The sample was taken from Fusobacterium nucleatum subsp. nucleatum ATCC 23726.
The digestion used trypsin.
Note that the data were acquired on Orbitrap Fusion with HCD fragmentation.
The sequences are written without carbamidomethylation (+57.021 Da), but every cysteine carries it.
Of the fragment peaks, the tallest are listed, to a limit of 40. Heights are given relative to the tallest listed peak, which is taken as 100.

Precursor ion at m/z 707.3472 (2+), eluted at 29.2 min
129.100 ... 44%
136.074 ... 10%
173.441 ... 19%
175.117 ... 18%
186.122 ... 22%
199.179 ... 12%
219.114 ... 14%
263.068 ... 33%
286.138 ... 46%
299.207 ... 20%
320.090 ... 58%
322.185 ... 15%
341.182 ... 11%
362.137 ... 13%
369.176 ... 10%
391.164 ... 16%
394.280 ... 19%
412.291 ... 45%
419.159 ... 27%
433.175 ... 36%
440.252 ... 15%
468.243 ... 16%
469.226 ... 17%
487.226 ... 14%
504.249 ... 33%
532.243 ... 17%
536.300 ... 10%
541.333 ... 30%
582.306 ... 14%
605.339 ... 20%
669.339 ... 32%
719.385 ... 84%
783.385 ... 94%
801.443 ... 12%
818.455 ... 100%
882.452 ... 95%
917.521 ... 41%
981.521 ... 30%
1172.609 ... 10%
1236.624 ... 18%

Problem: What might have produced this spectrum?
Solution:
- IGDM(ox)VVNSLM(ox)FR 99%

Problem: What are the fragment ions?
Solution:
175.117  y1
286.138  b3
320.090  int GDM(ox)
322.185  y2
362.137  int DM(ox)V
369.176  b4-64
419.159  int GDM(ox)V
433.175  b4
468.243  b5-64
469.226  y3
504.249  a5
532.243  b5
582.306  y4
605.339  y5-64
669.339  y5
719.385  y6-64
783.385  y6
818.455  y7-64
882.452  y7
917.521  y8-64
981.521  y8

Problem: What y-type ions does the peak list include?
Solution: y1, y2, y3, y4, y5, y6, y7 and y8.

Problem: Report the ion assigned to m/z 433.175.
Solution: m/z 433.175, ion b4, the first 4 residues (IGDM), charge 1+.